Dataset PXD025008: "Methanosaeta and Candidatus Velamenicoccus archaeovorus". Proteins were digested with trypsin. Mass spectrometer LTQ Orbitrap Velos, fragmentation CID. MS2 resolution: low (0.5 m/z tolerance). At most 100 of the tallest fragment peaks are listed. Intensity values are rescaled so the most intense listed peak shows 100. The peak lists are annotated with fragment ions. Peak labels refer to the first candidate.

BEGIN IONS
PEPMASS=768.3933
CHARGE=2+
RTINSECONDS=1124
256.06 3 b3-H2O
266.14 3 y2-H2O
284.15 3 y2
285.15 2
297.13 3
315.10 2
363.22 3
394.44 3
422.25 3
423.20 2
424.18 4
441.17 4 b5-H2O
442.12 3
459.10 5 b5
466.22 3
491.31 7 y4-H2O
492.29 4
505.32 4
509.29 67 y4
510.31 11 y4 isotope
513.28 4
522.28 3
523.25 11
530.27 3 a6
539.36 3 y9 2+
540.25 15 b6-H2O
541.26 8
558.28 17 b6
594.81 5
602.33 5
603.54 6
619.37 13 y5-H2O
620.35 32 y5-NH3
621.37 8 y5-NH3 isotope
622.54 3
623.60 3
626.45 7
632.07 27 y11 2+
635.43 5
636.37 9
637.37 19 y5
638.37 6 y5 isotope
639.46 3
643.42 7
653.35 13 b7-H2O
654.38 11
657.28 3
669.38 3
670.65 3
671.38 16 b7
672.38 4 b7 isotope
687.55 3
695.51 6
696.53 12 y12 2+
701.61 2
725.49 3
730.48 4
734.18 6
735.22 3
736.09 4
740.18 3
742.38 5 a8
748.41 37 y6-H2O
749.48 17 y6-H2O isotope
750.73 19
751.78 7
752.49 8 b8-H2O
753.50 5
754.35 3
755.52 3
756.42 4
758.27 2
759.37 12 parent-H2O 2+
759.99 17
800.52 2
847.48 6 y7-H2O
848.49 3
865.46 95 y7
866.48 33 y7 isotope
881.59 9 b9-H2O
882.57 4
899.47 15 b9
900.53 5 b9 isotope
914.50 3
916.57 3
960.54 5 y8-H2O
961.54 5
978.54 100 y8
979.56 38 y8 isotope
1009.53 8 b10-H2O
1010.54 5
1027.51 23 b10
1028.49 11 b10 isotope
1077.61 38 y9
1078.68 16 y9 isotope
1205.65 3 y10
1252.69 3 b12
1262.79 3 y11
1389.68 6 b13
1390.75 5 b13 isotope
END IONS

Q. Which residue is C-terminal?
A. Lysine, i.e. K.

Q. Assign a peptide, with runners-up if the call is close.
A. GSEGQVIVEQPQHK (prob. 99%)

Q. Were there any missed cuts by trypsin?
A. No site was missed.

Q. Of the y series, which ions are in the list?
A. y2, y4, y5, y7, y8, y9, y10, y11 and y12.

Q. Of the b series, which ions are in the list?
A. b5, b6, b7, b9, b10, b12 and b13.

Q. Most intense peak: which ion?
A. Ion y8 is the peak at m/z 978.54: the last 8 residues (IVEQPQHK), charge 1+.